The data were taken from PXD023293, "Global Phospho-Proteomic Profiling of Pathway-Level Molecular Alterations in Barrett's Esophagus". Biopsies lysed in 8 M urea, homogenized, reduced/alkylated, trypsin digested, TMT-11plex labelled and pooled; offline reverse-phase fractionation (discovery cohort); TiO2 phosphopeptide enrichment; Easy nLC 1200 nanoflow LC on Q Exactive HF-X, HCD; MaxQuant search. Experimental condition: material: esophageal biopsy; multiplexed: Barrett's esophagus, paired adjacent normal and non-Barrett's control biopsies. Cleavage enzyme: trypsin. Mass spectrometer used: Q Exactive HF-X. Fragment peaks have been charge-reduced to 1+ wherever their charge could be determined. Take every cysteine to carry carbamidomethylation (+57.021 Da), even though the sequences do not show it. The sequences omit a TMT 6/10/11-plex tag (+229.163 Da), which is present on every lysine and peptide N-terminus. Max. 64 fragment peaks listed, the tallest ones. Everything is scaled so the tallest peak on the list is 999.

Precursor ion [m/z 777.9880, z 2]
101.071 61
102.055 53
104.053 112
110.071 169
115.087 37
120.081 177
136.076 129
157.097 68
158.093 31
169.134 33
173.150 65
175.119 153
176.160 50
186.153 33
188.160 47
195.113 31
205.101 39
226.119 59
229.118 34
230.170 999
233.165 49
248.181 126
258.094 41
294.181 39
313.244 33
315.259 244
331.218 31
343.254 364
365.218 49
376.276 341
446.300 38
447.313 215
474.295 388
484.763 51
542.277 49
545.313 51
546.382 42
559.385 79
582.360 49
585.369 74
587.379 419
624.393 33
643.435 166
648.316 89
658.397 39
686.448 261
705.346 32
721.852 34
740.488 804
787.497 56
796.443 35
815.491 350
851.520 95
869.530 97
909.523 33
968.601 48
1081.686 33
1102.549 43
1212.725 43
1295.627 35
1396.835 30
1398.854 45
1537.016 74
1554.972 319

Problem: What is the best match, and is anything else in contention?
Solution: IMLVEPPVAK [almost certain]

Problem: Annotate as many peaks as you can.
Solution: 376.276 is y1, 447.313 is y2, 546.382 is y3, 643.435 is y4, 740.488 is y5, 869.530 is y6, 968.601 is y7, 1081.686 is y8, 1212.725 is y9, 343.254 is b1, 474.295 is b2, 587.379 is b3, 686.448 is b4, 815.491 is b5, 851.520 is y6-H2O, 315.259 is a1, 446.300 is a2, 559.385 is a3, 787.497 is a5, 1554.972 is precursor, 195.113 is internal-PP, 229.118 is internal-VE, 294.181 is internal-PPV, 365.218 is internal-PPVA, 102.055 is immonium E, 104.053 is immonium M, 230.170 is cleaved tag

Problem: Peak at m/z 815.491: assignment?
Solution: Peak m/z 815.491 -> b5: the first 5 residues (IMLVE), charge 1+.